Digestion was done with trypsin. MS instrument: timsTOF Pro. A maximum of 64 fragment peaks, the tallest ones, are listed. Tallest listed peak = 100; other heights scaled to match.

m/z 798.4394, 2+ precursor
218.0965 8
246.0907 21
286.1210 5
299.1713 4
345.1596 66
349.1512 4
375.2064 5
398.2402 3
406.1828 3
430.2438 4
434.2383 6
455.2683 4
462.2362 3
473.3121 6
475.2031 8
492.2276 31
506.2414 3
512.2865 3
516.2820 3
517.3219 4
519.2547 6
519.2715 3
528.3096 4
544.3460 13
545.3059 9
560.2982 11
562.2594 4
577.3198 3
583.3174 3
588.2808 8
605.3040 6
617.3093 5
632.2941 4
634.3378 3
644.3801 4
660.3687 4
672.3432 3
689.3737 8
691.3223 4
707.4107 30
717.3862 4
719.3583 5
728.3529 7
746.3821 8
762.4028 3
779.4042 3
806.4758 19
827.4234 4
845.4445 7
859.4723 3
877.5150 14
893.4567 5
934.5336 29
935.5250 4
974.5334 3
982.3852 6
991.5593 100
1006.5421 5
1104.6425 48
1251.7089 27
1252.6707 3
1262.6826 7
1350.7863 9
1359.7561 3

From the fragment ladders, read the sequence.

Given a precursor m/z of 798.4394 and a charge of 2+, the neutral mass equals 1594.864 Da.

y-ion ladder, read starting at the C-terminus, from H2O plus a proton (19.018):
y 473.3121: +454.2943 = an open gap
y 544.3460: +71.0339 = A
y 707.4107: +163.0647 = Y
y 806.4758: +99.0651 = V
y 877.5150: +71.0392 = A
y 934.5336: +57.0186 = G
y 991.5593: +57.0257 = G
y 1104.6425: +113.0832 = L/I
y 1251.7089: +147.0664 = F
y 1350.7863: +99.0774 = V
From the end of the y ladder to the whole peptide (MH+): 245.09 = possibly M + N (order not shown)

b ladder, starting at 1.007 for a proton, read from the N-terminus:
b2 246.0907: +245.0834 = possibly M + N (order not shown)
b3 345.1596: +99.0689 = V
b4 492.2276: +147.0680 = F
b 719.3583: +227.1307 = possibly A + R, or L/I + N, or Q + V (order not shown)

From these steps alone: [245.0834 Da]VFLGGAVYA[454.2943 Da]. L is written for L/I.

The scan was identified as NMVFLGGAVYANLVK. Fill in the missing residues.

245.0834: NM, 245.083 by calculation
454.2943: NLVK, 454.290 by calculation
The peptide's calculated mass is 1594.854 Da.

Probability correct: 99%
Peak identities:
218.0965 a2
246.0907 b2
299.1713 internal-ANL
345.1596 b3
349.1512 internal-YAN
398.2402 internal-ANLV
462.2362 internal-YANL
473.3121 y4
475.2031 b4-NH3
492.2276 b4
544.3460 y5
588.2808 b5-NH3
707.4107 y6
719.3583 b7
806.4758 y7
877.5150 y8
934.5336 y9
974.5334 y10-NH3
991.5593 y10
1104.6425 y11
1251.7089 y12
1350.7863 y13